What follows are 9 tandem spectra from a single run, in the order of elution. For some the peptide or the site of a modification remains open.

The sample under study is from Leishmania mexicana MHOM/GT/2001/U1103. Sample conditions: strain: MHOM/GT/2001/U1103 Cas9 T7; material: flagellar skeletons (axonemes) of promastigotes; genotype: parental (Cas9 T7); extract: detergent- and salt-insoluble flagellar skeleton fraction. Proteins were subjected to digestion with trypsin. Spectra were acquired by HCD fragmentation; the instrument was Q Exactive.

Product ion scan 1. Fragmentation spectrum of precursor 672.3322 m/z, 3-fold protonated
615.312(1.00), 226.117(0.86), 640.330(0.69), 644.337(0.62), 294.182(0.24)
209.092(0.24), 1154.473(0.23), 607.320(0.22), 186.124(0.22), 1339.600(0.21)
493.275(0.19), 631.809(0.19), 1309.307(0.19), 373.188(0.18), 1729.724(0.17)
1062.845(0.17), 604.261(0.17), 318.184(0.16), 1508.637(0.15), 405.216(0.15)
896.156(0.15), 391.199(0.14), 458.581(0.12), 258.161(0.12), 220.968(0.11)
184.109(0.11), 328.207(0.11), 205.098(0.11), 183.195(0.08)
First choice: DKFGLIGKC(cam)EEENAQFK isolated at M+2, high, 90%
Labelled peaks: 294.182: y2; 493.275: y4; 607.320: y5; 1154.473: y9; 1339.600: y11; 391.199: b3; 405.216: y3-NH3; 226.117: b2-H2O; 373.188: b3-H2O; 318.184: internal FGL

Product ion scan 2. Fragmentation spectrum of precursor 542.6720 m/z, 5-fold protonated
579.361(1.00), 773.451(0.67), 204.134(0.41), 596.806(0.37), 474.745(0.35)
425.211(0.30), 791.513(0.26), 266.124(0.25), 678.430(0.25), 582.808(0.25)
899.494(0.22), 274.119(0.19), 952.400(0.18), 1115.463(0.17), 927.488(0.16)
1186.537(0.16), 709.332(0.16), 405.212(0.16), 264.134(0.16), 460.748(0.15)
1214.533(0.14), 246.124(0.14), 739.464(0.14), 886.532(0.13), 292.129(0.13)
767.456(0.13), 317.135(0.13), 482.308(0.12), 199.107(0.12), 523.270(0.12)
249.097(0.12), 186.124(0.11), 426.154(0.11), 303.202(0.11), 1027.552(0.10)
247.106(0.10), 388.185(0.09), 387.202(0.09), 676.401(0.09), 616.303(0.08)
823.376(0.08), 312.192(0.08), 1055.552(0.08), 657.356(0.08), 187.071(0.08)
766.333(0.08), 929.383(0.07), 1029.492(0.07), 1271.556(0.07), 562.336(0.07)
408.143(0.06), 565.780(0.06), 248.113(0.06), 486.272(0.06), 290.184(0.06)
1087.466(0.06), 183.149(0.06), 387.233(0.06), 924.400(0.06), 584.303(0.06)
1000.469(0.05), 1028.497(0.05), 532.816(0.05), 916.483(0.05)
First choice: HQC(cam)PGLRVPFVGETTYRDEYVGK isolated at M+1, very high, 99%
Labelled peaks: 204.134: y2; 303.202: y3; 1029.492: y8; 565.780: y9(2+); 616.303: y10(2+); 709.332: y12(2+); 266.124: b2; 426.154: b3; 425.211: b7(2+); 474.745: b8(2+); 523.270: b9(2+); 596.806: b10(2+); 186.124: y2-H2O; 248.113: b2-H2O; 249.097: b2-NH3; 408.143: b3-H2O

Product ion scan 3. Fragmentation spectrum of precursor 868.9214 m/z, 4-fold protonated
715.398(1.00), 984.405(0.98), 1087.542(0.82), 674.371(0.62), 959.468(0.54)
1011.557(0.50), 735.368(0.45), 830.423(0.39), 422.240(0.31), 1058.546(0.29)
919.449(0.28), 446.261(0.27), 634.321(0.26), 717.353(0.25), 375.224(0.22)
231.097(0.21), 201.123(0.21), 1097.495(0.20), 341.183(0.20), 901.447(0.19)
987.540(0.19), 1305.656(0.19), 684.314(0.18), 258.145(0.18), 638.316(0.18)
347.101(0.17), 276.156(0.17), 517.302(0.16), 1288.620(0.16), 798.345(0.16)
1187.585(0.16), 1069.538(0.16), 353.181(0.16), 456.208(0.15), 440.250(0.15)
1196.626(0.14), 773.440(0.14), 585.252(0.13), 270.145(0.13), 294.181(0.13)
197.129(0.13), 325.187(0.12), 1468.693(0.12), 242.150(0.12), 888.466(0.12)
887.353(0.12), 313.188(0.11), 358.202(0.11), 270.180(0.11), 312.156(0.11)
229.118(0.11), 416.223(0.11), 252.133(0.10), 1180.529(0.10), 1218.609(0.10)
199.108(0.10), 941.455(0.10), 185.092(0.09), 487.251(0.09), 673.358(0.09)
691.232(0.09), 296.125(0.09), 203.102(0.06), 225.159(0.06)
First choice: KTDAAFTPSPAPPVQSEC(cam)ADITEVEDPTAAVEK isolated at M+1, high, 90%
Labelled peaks: 276.156: y2; 375.224: y3; 446.261: y4; 517.302: y5; 715.398: y7; 358.202: y7(2+); 830.423: y8; 959.468: y9; 1058.546: y10; 1187.585: y11; 1288.620: y12; 487.251: b5; 634.321: b6; 735.368: b7; 919.449: b9; 1087.542: b11; 258.145: y2-H2O; 941.455: y9-H2O; 717.353: b7-H2O; 901.447: b9-H2O; 1069.538: b11-H2O; 185.092: internal PS; 197.129: internal PV; 199.108: internal TP; 201.123: internal DI-CO; 203.102: internal TE-CO; 229.118: internal DI; 231.097: internal TE; 242.150: internal AAV; 252.133: internal PTA-H2O; 270.145: internal PTA; 294.181: internal PPV; 325.187: internal PVQ; 341.183: internal PTAA; 347.101: internal C(cam)AD; 353.181: internal PSPA; 422.240: internal PPVQ; 440.250: internal PTAAV; 638.316: internal PPVQSE

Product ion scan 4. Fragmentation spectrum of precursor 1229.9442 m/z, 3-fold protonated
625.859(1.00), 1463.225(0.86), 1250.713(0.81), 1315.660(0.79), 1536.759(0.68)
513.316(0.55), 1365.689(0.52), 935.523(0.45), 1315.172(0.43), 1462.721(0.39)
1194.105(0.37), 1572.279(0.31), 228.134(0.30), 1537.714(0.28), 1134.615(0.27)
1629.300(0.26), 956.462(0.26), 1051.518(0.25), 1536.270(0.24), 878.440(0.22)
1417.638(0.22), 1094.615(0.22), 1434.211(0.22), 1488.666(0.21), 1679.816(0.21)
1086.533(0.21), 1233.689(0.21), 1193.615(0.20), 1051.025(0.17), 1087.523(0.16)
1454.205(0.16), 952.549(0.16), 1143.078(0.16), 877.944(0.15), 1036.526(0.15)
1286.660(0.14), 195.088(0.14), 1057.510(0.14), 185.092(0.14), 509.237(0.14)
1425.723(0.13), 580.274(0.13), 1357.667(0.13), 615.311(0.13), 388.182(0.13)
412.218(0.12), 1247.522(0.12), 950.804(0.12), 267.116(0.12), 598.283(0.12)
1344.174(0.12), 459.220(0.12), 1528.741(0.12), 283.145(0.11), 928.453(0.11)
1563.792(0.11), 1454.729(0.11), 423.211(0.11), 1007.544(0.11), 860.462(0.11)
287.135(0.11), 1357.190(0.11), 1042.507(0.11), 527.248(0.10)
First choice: GVATTNAFGHTGWTLASSSATSSAGDVGAAPWRPLQR isolated at M+2, high, 90%
Labelled peaks: 513.316: y4; 952.549: y7; 1094.615: y9; 1250.713: y11; 625.859: y11(2+); 1051.025: y21(2+); 1086.533: y22(2+); 1143.078: y23(2+); 1193.615: y24(2+); 1286.660: y25(2+); 1315.172: y26(2+); 1365.689: y27(2+); 1434.211: y28(2+); 1462.721: y29(2+); 1536.270: y30(2+); 228.134: b3; 615.311: b7; 956.462: b10; 1057.510: b11; 935.523: y7-NH3; 1134.615: y10-NH3; 1233.689: y11-NH3; 1563.792: y15-NH3; 1042.507: y21-NH3(2+); 1357.190: y27-NH3(2+); 1425.723: y28-NH3(2+); 1454.205: y29-NH3(2+); 412.218: b5-H2O; 527.248: b6-NH3; 598.283: b7-NH3; 195.088: internal GH; 287.135: internal TNA; 388.182: internal ATTN; 1051.518: y21(2+) iso1; 1463.225: y29(2+) iso1; 1536.759: y30(2+) iso1

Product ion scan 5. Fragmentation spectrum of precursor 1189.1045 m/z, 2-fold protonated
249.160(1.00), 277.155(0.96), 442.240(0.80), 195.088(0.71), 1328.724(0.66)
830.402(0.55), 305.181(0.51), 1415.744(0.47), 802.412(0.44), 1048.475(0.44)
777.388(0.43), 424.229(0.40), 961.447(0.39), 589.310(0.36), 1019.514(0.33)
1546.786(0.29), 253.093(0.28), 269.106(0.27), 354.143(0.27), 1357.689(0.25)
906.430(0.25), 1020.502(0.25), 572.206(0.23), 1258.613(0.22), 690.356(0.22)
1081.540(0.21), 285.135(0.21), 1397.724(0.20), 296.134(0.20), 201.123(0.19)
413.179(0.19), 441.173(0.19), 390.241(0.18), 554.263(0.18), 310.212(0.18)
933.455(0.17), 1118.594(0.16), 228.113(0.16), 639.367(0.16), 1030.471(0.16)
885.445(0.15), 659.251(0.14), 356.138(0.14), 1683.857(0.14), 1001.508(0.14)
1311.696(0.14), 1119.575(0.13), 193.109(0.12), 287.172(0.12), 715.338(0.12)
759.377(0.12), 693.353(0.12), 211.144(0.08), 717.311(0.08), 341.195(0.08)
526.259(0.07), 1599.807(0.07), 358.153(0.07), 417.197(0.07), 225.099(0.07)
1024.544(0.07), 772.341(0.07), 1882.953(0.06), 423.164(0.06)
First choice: YLLSTDHMSPLVLESTFHGTK isolated at M+1, very high, 99%
Labelled peaks: 305.181: y3; 442.240: y4; 589.310: y5; 690.356: y6; 777.388: y7; 906.430: y8; 1019.514: y9; 1118.594: y10; 1328.724: y12; 1415.744: y13; 1546.786: y14; 1683.857: y15; 277.155: b2; 390.241: b3; 830.402: b7; 961.447: b8; 1048.475: b9; 1258.613: b11; 1357.689: b12; 1599.807: b14; 287.172: y3-H2O; 424.229: y4-H2O; 759.377: y7-H2O; 1001.508: y9-H2O; 1311.696: y12-NH3; 1030.471: b9-H2O; 885.445: b16-H2O(2+); 249.160: a2; 802.412: a7; 933.455: a8; 195.088: internal HG; 201.123: internal LS; 211.144: internal PL; 225.099: internal DH-CO; 253.093: internal DH; 269.106: internal HM; 285.135: internal FH; 296.134: internal HGT; 310.212: internal PLV; 354.143: internal TDH; 356.138: internal HMS; 417.197: internal LSTD; 441.173: internal STDH; 639.367: internal PLVLES

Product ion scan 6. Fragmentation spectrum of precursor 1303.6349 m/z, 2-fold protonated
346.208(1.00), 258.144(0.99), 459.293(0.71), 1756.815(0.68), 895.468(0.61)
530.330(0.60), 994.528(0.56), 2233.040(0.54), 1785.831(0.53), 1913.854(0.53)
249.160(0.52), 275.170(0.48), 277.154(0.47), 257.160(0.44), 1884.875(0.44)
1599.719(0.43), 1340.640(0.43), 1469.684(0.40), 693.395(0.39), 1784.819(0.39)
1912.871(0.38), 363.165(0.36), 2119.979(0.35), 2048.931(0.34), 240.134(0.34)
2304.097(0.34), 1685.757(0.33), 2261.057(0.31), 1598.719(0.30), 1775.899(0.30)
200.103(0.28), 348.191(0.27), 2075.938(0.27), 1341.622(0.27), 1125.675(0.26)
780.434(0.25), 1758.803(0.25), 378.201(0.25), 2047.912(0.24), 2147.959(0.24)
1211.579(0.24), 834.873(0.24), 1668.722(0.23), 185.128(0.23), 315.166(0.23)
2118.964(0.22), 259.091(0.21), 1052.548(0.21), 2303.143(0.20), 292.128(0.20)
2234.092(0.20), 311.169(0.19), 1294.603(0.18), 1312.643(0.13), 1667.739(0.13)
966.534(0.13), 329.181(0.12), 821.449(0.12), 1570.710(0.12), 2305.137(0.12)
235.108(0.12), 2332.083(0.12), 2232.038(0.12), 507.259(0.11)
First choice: YLTFVRDVGC(cam)EEESVQYALAQK isolated at M+1, high, 95%
Labelled peaks: 275.170: y2; 346.208: y3; 459.293: y4; 530.330: y5; 693.395: y6; 821.449: y7; 277.154: b2; 378.201: b3; 780.434: b6; 895.468: b7; 994.528: b8; 1211.579: b10; 1340.640: b11; 1469.684: b12; 1598.719: b13; 1685.757: b14; 1784.819: b15; 1912.871: b16; 2075.938: b17; 257.160: y2-H2O; 258.144: y2-NH3; 329.181: y3-NH3; 507.259: b4-H2O; 1667.739: b14-H2O; 1668.722: b14-NH3; 834.873: b14-NH3(2+); 249.160: a2; 966.534: a8; 1312.643: a11; 1570.710: a13; 1756.815: a15; 1884.875: a16; 1294.603: precursor-NH3(2+); 185.128: internal AL; 200.103: internal AQ; 235.108: internal YA; 259.091: internal EE; 292.128: internal QY; 315.166: internal SVQ; 348.191: internal TFV; 363.165: internal QYA; 1599.719: b13 iso1; 1785.831: b15 iso1

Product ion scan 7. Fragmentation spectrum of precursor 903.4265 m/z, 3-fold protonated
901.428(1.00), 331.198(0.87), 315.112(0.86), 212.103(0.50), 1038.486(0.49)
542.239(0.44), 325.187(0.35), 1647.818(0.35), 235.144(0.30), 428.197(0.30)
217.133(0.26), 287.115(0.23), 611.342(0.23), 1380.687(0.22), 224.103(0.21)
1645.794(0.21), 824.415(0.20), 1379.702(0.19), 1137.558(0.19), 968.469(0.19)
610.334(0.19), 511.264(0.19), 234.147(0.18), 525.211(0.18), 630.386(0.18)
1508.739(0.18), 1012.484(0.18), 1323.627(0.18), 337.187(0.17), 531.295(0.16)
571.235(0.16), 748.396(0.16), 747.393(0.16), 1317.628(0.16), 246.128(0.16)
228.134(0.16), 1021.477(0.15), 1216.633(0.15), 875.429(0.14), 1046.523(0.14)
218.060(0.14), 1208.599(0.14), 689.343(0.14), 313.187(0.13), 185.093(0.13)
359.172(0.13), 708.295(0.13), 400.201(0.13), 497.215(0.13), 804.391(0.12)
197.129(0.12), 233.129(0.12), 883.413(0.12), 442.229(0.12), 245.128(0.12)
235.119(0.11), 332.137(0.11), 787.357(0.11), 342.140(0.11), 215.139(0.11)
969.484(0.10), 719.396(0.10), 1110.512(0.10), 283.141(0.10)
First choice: SGEPGC(cam)LNPFPNLWVHPDETQPSK isolated at M+2, moderate, 80%; alternatively SGEPGC(cam)LN(deam)PFPNLWVHPDETQPSK isolated at M+1, very low, 5%
Labelled peaks, assuming the first: 234.147: y2; 331.198: y3; 689.343: y6; 901.428: y8; 1038.486: y9; 1137.558: y10; 1323.627: y11; 1647.818: y14; 824.415: y14(2+); 313.187: y3-H2O; 442.229: y4-NH3; 787.357: y7-NH3; 883.413: y8-H2O; 315.112: internal PGC(cam); 325.187: internal LNP; 359.172: internal NPF; 428.197: internal PGC(cam)L; 511.264: internal PNLW; 542.239: internal PGC(cam)LN; 571.235: internal PDETQ; 610.334: internal PNLWV; 747.393: internal PNLWVH; 611.342: internal PNLWV iso1; 748.396: internal PNLWVH iso1

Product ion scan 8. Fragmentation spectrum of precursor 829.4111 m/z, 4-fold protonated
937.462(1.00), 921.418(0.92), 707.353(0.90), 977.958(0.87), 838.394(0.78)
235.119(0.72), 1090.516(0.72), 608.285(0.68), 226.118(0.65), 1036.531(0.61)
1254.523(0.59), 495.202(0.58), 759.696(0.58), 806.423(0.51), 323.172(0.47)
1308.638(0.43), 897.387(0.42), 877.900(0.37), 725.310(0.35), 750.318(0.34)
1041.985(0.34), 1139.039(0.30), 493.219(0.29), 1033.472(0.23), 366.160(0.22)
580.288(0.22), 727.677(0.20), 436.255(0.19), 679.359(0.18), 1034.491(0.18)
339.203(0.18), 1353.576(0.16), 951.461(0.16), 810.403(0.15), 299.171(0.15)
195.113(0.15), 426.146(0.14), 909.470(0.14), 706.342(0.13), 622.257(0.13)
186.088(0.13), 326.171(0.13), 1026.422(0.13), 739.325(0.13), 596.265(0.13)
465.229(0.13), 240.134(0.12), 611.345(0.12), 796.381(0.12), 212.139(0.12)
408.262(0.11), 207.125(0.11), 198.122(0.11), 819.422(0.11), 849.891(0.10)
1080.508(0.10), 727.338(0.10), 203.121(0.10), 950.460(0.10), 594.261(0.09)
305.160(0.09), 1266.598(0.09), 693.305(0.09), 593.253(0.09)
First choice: MVPHMELVVPPQLSGSTRVPMEFGAEC(cam)TGR isolated at M+2, very high, 99%
Labelled peaks: 493.219: y4; 622.257: y5; 750.318: y7; 897.387: y8; 1026.422: y9; 1254.523: y11; 877.900: y16(2+); 921.418: y17(2+); 977.958: y18(2+); 1041.985: y19(2+); 1090.516: y20(2+); 727.338: y20(3+); 1139.039: y21(2+); 759.696: y21(3+); 465.229: b4; 596.265: b5; 725.310: b6; 838.394: b7; 937.462: b8; 1036.531: b9; 1033.472: y19-NH3(2+); 203.121: a2; 810.403: a7; 909.470: a8; 195.113: internal PP; 198.122: internal PQ-CO; 207.125: internal PH-CO; 226.118: internal PQ; 235.119: internal PH; 323.172: internal PPQ; 339.203: internal PQL; 366.160: internal PHM; 436.255: internal PPQL; 495.202: internal PHME; 608.285: internal PHMEL; 707.353: internal PHMELV; 727.677: y20(3+) iso1

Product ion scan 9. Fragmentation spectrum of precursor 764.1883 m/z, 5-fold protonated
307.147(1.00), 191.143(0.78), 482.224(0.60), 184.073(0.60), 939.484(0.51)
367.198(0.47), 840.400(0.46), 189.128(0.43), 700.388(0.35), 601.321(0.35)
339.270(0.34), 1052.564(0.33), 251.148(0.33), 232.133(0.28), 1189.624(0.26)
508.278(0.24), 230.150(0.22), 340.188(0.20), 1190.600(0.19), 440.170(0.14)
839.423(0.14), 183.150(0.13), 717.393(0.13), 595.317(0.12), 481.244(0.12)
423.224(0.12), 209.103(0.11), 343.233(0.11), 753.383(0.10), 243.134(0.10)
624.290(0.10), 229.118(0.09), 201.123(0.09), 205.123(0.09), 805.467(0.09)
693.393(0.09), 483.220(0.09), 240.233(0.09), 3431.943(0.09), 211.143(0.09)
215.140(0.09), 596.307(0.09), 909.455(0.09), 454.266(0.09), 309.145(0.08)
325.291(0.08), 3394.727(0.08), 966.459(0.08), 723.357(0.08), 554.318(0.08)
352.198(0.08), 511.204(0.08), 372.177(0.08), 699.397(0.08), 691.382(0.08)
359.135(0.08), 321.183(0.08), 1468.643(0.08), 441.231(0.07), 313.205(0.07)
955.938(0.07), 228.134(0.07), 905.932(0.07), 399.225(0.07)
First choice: TKLEEVEDGWAC(cam)AHAIVYPLETLHLVSGTIN(deam)GYK isolated at M+2, high, 90%
Labelled peaks: 367.198: y3; 482.224: y4; 595.317: y5; 753.383: y7; 840.400: y8; 939.484: y9; 1052.564: y10; 1189.624: y11; 230.150: b2; 343.233: b3; 601.321: b5; 700.388: b6; 905.932: b16(2+); 454.266: b4-H2O; 340.188: internal PLE; 352.198: internal TLH; 359.135: internal DGW; 372.177: internal LEE; 440.170: internal AC(cam)AH; 481.244: internal ETLH; 554.318: internal PLETL; 691.382: internal PLETLH